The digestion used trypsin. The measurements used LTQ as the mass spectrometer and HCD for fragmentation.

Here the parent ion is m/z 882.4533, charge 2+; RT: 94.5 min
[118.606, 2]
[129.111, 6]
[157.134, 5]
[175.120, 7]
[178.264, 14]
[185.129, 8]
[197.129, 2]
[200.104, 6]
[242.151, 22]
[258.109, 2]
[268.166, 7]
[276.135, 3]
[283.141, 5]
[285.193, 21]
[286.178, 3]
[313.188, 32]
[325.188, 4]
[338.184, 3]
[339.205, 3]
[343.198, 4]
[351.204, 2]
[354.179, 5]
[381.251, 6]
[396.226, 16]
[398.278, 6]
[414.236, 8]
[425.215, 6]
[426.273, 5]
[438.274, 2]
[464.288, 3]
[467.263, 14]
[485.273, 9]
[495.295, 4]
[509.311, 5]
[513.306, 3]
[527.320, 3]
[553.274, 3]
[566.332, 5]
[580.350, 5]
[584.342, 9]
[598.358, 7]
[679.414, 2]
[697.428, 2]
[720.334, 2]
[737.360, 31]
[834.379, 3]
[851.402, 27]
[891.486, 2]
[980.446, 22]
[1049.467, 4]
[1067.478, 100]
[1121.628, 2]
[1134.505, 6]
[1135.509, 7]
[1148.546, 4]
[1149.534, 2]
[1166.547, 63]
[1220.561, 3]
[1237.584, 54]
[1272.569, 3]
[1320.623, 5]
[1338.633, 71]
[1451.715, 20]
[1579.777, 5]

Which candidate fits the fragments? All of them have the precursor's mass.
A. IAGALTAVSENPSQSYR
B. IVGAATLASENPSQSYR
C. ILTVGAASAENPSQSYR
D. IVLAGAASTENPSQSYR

A; IAGALTAVSENPSQSYR. Looking at matched b and y ions, we get 20 for A, 10 for B, 7 for C and 7 for D.

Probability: 99%
Fragment annotation: 175.120: y1; 338.184: y2; 425.215: y3; 553.274: y4; 737.360: y6; 851.402: y7; 980.446: y8; 1067.478: y9; 1166.547: y10; 1237.584: y11; 1338.633: y12; 1451.715: y13; 1579.777: y15; 185.129: b2; 242.151: b3; 313.188: b4; 426.273: b5; 527.320: b6; 598.358: b7; 697.428: b8; 720.334: y6-17; 834.379: y7-17; 1049.467: y9-18; 1148.546: y10-18; 1220.561: y11-17; 1320.623: y12-18; 509.311: b6-18; 580.350: b7-18; 679.414: b8-18; 157.134: a2; 285.193: a4; 398.278: a5; 200.104: int. AGA; 268.166: int. ALT-18; 286.178: int. ALT; 343.198: int. GALT